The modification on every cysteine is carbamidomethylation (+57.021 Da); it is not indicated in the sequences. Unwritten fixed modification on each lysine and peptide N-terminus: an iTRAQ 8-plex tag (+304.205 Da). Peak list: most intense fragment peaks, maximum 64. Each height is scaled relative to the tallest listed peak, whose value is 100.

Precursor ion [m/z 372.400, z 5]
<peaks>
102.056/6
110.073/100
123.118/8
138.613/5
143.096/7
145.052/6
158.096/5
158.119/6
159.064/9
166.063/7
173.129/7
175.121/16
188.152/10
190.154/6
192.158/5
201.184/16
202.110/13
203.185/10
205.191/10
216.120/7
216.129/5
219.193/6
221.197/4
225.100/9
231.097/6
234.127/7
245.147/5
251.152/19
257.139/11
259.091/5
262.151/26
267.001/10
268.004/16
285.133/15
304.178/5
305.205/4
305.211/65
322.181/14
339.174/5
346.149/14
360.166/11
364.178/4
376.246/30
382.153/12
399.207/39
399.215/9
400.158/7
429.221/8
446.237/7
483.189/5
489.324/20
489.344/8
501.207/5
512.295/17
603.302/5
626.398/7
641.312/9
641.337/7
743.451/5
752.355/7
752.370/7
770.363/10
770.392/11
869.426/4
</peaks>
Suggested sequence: ALHFDTVEEIHSR (secure, 99%)
Calculated mass: 1856.9688 Da
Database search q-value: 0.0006
Protein match: Serpin domain-containing protein (SERPINB1, A0ABI7ZJH1)
Taxon: Felis catus
Observed mass: 1856.964 Da
Ions assigned: H immonium 110.073 | tag ion 305.211 | y3 399.207 | b1 376.246 | y2 262.151 | y4 512.295 | y1 175.121 | y6 770.392 | b2 489.344 | y5 641.337 | b3 626.398 | y6-H2O 752.370 | E immonium 102.056 | internal HFDT 501.207

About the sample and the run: Sample source (organism): Felis catus. Recorded for this sample: time: 7 days post-infection. The peptides come from proteins digested with trypsin. Instrument | TripleTOF 5600.